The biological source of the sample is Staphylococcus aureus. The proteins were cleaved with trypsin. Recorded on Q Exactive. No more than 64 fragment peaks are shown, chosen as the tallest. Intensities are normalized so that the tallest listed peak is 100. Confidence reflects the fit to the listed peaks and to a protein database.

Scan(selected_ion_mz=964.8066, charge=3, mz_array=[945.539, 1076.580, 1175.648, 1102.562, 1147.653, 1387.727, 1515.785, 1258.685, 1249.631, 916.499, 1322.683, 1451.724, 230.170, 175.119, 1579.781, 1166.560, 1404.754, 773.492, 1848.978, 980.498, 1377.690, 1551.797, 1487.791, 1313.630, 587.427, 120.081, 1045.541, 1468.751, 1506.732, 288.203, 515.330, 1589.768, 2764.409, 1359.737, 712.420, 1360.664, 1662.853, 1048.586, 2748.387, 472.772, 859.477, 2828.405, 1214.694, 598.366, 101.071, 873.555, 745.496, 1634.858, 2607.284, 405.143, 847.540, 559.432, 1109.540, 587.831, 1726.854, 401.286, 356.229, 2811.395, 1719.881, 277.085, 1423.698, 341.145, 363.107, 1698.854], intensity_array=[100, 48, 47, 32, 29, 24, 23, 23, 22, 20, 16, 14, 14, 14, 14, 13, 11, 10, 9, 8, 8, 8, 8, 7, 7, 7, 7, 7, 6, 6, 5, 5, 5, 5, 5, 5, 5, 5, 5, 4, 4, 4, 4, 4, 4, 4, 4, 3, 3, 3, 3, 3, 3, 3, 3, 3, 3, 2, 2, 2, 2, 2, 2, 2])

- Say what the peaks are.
  m/z 101.071: immonium Q
m/z 120.081: immonium F
m/z 175.119: y1
m/z 230.170: cleaved tag
m/z 277.085: M(ox)E internal
m/z 288.203: y2
m/z 401.286: y3
m/z 405.143: M(ox)EQ internal
m/z 515.330: y4
m/z 559.432: a1
m/z 587.427: b1
m/z 598.366: y5-CH4SO
m/z 745.496: a3
m/z 773.492: b3
m/z 859.477: y7-CH4SO
m/z 916.499: y8-CH4SO
m/z 945.539: b5
m/z 980.498: y8
m/z 1045.541: y9-CH4SO
m/z 1048.586: a6
m/z 1076.580: b6
m/z 1102.562: y10-CH4SO
m/z 1109.540: y9
m/z 1147.653: a7
m/z 1166.560: y10
m/z 1175.648: b7
m/z 1249.631: y11-CH4SO
m/z 1258.685: b8-CH4SO
m/z 1313.630: y11
m/z 1322.683: b8
m/z 1377.690: y12-CH4SO
m/z 1387.727: b9-CH4SO
m/z 1451.724: b9
m/z 1506.732: y13-CH4SO
m/z 1515.785: b10-CH4SO
m/z 1551.797: a10
m/z 1579.781: b10
m/z 1662.853: b11-CH4SO
m/z 1698.854: a11
m/z 1719.881: b12-CH4SO
m/z 1726.854: b11

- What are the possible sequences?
  (tmt)-K(tmt)GEGDMVM(ox)EQFGEGFNM(ox)NIIR
Estimated probability: 0.99
Could also be: none close

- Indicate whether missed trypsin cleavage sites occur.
  1: after K1.

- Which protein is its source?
  GMP synthase [glutamine-hydrolyzing] (guaA, P64296), residues 258 to 278.